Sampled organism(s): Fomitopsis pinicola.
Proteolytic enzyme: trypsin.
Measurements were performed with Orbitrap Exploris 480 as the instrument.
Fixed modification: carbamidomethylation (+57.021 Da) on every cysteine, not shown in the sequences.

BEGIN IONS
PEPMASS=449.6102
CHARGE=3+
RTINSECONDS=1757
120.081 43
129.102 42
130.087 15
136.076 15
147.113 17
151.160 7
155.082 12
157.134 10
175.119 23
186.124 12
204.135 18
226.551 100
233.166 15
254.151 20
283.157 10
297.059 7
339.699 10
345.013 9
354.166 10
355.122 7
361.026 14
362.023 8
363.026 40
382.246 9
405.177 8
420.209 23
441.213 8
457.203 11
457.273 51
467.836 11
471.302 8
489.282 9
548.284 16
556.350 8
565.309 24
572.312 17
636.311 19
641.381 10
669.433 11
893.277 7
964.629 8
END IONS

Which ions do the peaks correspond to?
147.113,y1
204.135,y2
457.273,y5
556.350,y6
669.433,y7
565.309,b5
283.157,b5(2+)
339.699,b6(2+)
129.102,y1-H2O
130.087,y1-NH3
186.124,y2-H2O
548.284,b5-NH3
254.151,int VPG

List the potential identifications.
KEVAHILVPGVGK
Estimated confidence: confident
Next best: none close

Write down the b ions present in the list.
b5 and b6.

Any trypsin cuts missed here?
After K1; 1 in total.